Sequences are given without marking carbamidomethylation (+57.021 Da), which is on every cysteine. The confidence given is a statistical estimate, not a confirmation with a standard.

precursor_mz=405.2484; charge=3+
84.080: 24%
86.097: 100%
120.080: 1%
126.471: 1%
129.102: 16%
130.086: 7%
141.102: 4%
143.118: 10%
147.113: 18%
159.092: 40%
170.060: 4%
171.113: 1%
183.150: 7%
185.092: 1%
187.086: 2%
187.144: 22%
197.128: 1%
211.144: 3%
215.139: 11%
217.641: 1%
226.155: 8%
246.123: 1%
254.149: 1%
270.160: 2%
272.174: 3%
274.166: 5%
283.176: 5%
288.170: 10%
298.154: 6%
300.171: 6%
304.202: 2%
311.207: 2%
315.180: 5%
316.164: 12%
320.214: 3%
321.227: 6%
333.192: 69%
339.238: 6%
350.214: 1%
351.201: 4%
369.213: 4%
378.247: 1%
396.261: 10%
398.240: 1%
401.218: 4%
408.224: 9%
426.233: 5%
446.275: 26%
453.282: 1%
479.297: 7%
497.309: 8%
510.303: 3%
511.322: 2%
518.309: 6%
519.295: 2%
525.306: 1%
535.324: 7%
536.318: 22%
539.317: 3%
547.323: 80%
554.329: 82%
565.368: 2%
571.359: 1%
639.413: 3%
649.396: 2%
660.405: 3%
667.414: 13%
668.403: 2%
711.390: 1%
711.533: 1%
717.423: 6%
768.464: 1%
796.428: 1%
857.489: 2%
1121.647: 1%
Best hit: KPLGTGITLWK
Estimated confidence: almost certain, 99%
Modifications: none
Theoretical neutral mass: 1212.7230 Da
Share of listed intensity explained: 88%
Backbone bonds with an ion: 9 of 10
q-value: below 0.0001
Source protein: Extracellular serine-rich protein (SMACR_08770, A0A8S8ZLK9)
Residues: 351-361
Taxon: Sordaria macrospora
Fragment ions:
immonium K-NH3	84.08
immonium L/I	86.10
y1-H2O+	129.10
y1-NH3+	130.09
int LG-CO	143.12
y1+	147.11
immonium W	159.09
int LG	171.11
int PL-CO	183.15
int IT-CO	187.14
int IT-H2O	197.13
int PL	211.14
int IT	215.14
b2+	226.16
int LW-CO	272.17
y4++	274.17
int LW	300.17
y2-H2O+	315.18
y2-NH3+	316.16
b3-H2O+	321.23
y2+	333.19
b3+	339.24
y6-H2O++	350.21
int PLGT	369.21
b4-H2O+	378.25
b4+	396.26
int TLW	401.22
int PLGTG	426.23
y3+	446.28
b5-H2O+	479.30
b5+	497.31
b10-H2O++	525.31
b6-H2O+	536.32
int PLGTGI	539.32
y4+	547.32
b6+	554.33
b7-H2O+	649.40
y5+	660.41
b7+	667.41
y6+	717.42
b8+	768.46
y8-H2O+	857.49

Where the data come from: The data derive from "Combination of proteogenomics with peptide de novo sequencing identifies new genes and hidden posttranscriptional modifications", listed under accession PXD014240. Sample from Sordaria macrospora. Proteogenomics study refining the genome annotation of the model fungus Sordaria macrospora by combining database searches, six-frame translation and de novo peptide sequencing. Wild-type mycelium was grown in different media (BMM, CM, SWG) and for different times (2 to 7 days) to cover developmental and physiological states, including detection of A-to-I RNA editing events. Proteolysis was carried out with trypsin.